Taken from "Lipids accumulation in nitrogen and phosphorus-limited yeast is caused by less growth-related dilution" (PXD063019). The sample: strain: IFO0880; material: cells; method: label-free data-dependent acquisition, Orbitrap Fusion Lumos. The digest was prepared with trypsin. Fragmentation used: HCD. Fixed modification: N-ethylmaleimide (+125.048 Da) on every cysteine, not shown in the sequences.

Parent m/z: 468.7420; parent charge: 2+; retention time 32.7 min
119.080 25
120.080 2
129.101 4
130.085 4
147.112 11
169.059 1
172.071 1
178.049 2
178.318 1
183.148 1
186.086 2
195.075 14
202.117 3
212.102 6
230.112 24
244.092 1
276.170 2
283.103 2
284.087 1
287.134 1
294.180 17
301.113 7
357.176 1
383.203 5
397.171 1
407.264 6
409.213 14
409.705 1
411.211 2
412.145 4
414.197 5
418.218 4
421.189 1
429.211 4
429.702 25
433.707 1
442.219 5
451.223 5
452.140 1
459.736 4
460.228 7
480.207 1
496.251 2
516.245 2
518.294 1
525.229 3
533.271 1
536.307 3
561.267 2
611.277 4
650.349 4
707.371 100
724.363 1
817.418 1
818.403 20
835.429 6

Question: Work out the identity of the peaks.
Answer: 147.11: y1 +K, 294.18: y2 +F, 407.26: y3 +L, 536.31: y4 +E, 650.35: y5 +N, 707.37: y6 +G, 835.43: y7 +Q, 418.22: y7^2, 230.11: b2 +TQ, 287.13: b3 +G, 129.10: y1-H2O, 130.09: y1-NH3, 276.17: y2-H2O, 518.29: y4-H2O, 817.42: y7-H2O, 818.40: y7-NH3, 409.21: y7-H2O^2, 409.71: y7-NH3^2, 212.10: b2-H2O, 202.12: a2, 459.74: precursor-H2O^2, 460.23: precursor-NH3^2, 172.07: int. GN, 186.09: int. QG, 244.09: int. NE, 283.10: int. GNE-H2O, 301.11: int. GNE, 357.18: int. NEL, 414.20: int. GNEL, 120.08: imm F

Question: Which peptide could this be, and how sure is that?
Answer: TQGNELFK
Estimated confidence: 99%